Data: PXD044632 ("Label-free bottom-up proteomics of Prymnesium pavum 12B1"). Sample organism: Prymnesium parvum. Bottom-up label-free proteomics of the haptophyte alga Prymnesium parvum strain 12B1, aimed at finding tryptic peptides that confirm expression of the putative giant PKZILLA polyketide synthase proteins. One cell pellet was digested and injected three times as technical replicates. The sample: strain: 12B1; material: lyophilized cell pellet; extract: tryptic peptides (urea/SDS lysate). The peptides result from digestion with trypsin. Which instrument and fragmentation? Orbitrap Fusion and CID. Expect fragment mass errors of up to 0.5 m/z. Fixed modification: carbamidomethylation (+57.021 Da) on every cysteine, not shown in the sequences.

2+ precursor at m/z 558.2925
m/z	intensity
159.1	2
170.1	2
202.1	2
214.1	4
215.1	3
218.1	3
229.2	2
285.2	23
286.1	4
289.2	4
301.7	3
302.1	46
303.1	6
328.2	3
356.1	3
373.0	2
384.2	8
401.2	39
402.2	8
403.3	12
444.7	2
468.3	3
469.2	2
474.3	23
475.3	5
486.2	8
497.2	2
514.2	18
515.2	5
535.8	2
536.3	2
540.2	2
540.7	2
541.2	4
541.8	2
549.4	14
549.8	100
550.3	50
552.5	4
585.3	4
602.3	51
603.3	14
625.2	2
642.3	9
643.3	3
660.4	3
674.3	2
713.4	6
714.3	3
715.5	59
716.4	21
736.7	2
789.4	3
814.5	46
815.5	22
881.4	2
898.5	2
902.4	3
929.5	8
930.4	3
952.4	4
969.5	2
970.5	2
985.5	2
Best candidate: WDVIQANAAK (99%)
Chemical formula: C50H78N14O15 | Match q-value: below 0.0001 | Taxon: Prymnesium parvum | Measured neutral mass: 1114.570 Da
Fragment ions: 218.1 is y2, 289.2 is y3, 301.7 is y6^2+, 302.1 is b2, 384.2 is b3-17, 401.2 is b3, 402.2 is b3 M+1, 403.3 is y4, 474.3 is y5, 475.3 is y5 M+1, 486.2 is a4, 514.2 is b4, 515.2 is b4 M+1, 549.4 is parent-18^2+, 585.3 is y6-17, 602.3 is y6, 603.3 is y6 M+1, 642.3 is b5, 643.3 is b5 M+1, 713.4 is b6, 714.3 is b6 M+1, 715.5 is y7, 716.4 is y7 M+1, 814.5 is y8, 815.5 is y8 M+1, 881.4 is b8-17, 898.5 is b8, 929.5 is y9, 930.4 is y9 M+1, 952.4 is b9-17, 969.5 is b9, 970.5 is b9 M+1